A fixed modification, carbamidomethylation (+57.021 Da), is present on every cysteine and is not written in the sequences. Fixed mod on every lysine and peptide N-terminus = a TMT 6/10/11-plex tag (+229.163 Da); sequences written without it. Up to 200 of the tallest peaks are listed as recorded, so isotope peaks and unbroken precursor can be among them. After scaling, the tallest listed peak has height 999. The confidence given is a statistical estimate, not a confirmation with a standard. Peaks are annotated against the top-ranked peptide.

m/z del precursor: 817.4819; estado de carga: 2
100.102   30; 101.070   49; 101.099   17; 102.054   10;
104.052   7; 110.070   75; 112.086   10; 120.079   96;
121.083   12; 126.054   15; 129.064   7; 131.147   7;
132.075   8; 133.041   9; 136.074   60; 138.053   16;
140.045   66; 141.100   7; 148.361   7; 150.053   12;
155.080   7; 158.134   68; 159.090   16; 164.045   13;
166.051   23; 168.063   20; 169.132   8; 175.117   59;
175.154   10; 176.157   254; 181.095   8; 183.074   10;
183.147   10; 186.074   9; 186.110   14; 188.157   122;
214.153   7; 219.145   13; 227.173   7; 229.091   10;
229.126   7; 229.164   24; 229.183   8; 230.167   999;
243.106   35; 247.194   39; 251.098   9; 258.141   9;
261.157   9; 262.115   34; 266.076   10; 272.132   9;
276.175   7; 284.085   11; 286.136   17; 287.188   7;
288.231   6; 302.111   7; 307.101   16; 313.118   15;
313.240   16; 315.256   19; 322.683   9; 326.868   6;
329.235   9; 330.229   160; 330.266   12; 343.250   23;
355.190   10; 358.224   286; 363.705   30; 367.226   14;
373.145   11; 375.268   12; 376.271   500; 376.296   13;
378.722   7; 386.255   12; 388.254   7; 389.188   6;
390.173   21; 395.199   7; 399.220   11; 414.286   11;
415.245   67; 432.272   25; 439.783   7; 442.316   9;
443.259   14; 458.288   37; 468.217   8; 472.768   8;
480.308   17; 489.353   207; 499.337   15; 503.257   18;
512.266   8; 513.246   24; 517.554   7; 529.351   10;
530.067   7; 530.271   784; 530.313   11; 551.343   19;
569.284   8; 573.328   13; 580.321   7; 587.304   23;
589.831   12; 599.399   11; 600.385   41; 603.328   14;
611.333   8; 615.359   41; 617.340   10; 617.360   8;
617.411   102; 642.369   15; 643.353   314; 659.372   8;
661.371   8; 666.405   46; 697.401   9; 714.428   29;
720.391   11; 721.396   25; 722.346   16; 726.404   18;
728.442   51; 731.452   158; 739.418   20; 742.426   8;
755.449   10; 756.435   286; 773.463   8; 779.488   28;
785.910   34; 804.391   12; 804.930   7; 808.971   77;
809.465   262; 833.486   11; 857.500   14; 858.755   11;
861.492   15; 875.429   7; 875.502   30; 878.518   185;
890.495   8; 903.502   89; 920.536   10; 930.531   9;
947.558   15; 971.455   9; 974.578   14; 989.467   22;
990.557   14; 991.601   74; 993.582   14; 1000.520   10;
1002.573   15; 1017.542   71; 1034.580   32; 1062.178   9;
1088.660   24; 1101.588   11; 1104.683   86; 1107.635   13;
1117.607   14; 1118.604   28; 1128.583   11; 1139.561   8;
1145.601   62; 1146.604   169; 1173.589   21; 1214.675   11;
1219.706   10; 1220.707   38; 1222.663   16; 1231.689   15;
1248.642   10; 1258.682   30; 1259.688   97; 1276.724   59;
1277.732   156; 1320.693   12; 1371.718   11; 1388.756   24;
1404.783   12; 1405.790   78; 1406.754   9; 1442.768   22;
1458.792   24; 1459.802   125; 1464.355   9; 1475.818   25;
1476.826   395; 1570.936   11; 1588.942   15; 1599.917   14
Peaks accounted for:
mz,ion
376.271,y1 +K
489.353,y2 +L
617.411,y3 +Q
731.452,y4 +N
878.518,y5 +F
991.601,y6 +I
1104.683,y7 +I
1219.706,y8 +D
1276.724,y9 +G
358.224,b1 +Q
415.245,b2 +G
530.271,b3 +D
643.353,b4 +I
756.435,b5 +I
903.502,b6 +F
1017.542,b7 +N
1145.601,b8 +Q
1258.682,b9 +L
599.399,y3-H2O
600.385,y3-NH3
714.428,y4-NH3
861.492,y5-NH3
974.578,y6-NH3
513.246,b3-NH3
1000.520,b7-NH3
1128.583,b8-NH3
330.229,a1
615.359,a4
728.442,a5
875.502,a6
1117.607,a8
808.971,prec-NH3 2+
227.173,internal II
243.106,internal NQ
261.157,internal IF
262.115,internal FN
286.136,internal GDI
390.173,internal FNQ
399.220,internal GDII
503.257,internal IFNQ
101.070,immonium Q
120.079,immonium F
230.167,cleaved tag
131.147,tag reporter
121.083,immonium F 13C
ID: QGDIIFNQLK, near certain, 99%
Calculated monoisotopic mass: 1632.9605 Da
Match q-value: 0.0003
From protein: Uncharacterized protein (NEMVEDRAFT_v1g199871, A7RNV2)
Species: Nematostella vectensis
Measured neutral mass: 1632.949 Da

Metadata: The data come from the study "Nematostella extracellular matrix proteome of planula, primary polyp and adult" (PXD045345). Taxon: Nematostella vectensis. The sample: material: decellularized mesoglea (extracellular matrix). Digestion enzyme: trypsin. What were the spectra measured on? Q Exactive.